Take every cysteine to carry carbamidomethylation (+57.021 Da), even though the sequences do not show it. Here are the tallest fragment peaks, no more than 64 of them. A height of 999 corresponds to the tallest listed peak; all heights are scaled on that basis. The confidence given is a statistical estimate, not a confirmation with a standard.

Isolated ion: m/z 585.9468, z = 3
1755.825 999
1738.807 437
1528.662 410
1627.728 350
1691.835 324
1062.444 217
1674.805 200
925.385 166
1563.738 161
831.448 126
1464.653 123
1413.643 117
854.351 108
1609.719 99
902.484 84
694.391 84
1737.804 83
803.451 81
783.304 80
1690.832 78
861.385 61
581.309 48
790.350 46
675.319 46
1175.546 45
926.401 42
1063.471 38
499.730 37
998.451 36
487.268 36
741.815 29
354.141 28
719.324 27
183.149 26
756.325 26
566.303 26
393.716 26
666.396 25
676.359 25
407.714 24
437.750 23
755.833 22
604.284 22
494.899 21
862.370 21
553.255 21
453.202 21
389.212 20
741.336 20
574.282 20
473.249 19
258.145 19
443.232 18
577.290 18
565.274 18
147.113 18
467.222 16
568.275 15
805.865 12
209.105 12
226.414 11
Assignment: KVDTHIHAASCM[Oxidation]NQK [confident]
Formula: C71H118N24O24S2; Theoretical neutral mass: 1754.8192 Da; Share of listed intensity explained: 70%; Bond coverage: 11 of 14
Fragment annotation: 147.113 [y1], 209.105 [int(HA)], 258.145 [y2-NH3], 354.141 [int(DTH)], 389.212 [y3], 407.714 [b7-NH3^2], 443.232 [b8-NH3^2], 467.222 [int(DTHI)], 487.268 [b9^2], 581.309 [b5], 666.396 [a6], 675.319 [b12-H2O^2], 694.391 [b6], 741.336 [b13^2], 755.833 [y13-H2O^2], 756.325 [y13-NH3^2], 783.304 [y6], 790.350 [y7-CH4SO], 803.451 [a7], 805.865 [y14-NH3^2], 831.448 [b7], 854.351 [y7], 861.385 [y8-CH4SO], 902.484 [b8], 925.385 [y8], 998.451 [y9-CH4SO], 1062.444 [y9], 1175.546 [y10], 1413.643 [y12], 1464.653 [b13-NH3], 1528.662 [y13], 1563.738 [y14-CH4SO], 1609.719 [b14], 1627.728 [y14], 1755.825 [precursor]

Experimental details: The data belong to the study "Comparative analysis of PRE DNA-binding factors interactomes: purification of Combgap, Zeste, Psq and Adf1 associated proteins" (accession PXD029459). Source species: Drosophila melanogaster. Sample conditions: strain: S2 cells; material: nuclear extract; extract: immunoprecipitation eluate. The peptides result from digestion with trypsin. Source instrument: Orbitrap Fusion Lumos.